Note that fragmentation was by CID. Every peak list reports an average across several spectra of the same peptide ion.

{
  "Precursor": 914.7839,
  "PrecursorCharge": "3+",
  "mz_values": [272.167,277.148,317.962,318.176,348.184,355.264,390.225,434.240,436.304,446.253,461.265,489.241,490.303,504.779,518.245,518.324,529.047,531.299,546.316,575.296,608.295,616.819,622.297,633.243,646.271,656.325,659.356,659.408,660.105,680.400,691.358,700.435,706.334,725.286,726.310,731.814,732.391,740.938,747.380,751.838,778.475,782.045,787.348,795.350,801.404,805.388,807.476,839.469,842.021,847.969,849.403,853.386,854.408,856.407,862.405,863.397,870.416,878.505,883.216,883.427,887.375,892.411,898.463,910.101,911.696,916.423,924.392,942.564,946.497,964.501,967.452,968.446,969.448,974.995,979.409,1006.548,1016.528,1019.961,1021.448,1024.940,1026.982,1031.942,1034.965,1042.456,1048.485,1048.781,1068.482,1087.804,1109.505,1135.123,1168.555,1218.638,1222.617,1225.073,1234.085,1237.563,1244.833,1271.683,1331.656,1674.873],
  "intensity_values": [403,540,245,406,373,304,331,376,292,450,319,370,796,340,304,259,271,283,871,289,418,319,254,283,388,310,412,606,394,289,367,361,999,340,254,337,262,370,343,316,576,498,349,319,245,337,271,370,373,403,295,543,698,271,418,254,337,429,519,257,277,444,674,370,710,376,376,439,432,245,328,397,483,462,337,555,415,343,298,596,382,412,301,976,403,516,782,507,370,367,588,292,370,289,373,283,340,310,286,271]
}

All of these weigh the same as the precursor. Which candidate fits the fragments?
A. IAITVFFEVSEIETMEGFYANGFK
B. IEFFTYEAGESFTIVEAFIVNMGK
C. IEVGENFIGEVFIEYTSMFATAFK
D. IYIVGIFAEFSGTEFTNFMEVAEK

D. b and y ions that find a matching peak: 0 for A, 2 for B, 1 for C and 16 for D.

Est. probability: 99%
Peak labels: b2 at 277.148, internal GIF at 318.176, b3 at 390.225, y4 at 446.253, a5 at 518.324, b5 at 546.316, y5 at 575.296, y10^2+ at 608.295, b6 at 659.408, y6 at 706.334, y13^2+ at 751.838, y14^2+ at 795.350, y7 at 853.386, y16-H2O^2+ at 924.392, y8 at 967.452, y8 iso1 at 968.446, y8 iso2 at 969.448, b9 at 1006.548, y18^2+ at 1042.456, y9 at 1068.482, y21-NH3^2+ at 1168.555, b11-H2O at 1222.617, y22-NH3^2+ at 1225.073, b15 at 1674.873